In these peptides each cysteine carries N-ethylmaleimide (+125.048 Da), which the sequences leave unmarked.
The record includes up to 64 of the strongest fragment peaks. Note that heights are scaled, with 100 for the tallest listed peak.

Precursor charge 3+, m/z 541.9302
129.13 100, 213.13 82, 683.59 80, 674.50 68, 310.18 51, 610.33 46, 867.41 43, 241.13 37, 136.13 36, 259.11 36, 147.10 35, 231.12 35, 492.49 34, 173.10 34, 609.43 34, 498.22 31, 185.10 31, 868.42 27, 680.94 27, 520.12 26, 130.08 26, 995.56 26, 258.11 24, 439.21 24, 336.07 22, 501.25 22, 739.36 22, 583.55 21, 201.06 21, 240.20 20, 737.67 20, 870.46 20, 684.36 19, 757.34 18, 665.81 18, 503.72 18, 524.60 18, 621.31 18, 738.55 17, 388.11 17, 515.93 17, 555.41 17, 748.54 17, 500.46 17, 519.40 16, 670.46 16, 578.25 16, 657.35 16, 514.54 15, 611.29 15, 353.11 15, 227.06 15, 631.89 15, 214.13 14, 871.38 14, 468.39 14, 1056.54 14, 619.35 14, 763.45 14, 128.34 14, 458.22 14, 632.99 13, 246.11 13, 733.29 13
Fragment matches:
| m/z | ion |
|---|---|
| 147.10 | y1 +K |
| 310.18 | y2 +Y |
| 439.21 | y3 +E |
| 609.43 | y5 +GI |
| 867.41 | y7 +EE |
| 995.56 | y8 +K |
| 683.59 | y11 2+ +EQL |
| 259.11 | b2 +[Acetyl]-SE |
| 388.11 | b3 +E |
| 757.34 | b6 +QLK |
| 129.13 | y1-H2O |
| 241.13 | b2-H2O |
| 231.12 | a2 |
| 498.22 | y8 2+ or b4-H2O |
| 136.13 | Y immonium |
| 868.42 | y7 isotope |
Leading candidate: [Acetyl]-SEEQLKEEGIEYK
Estimated confidence: highly likely
Mods: acetylation on the N-terminus; Chemical formula: C70H110N16O28; Precursor error: +0.8 ppm; Cleavages seen: 8 of 12; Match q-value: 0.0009; From protein: Dihydrolipoyl dehydrogenase, mitochondrial (DLD, P09622); Species: Homo sapiens

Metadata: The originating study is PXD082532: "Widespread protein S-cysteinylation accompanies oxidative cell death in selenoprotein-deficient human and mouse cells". Species listed for the study: Homo sapiens and Mus musculus. Recorded for this sample: extract: in-gel tryptic digest. Digest: trypsin. Instrument and fragmentation method: Orbitrap Fusion Lumos, HCD. Fragment tolerance: 0.5 m/z.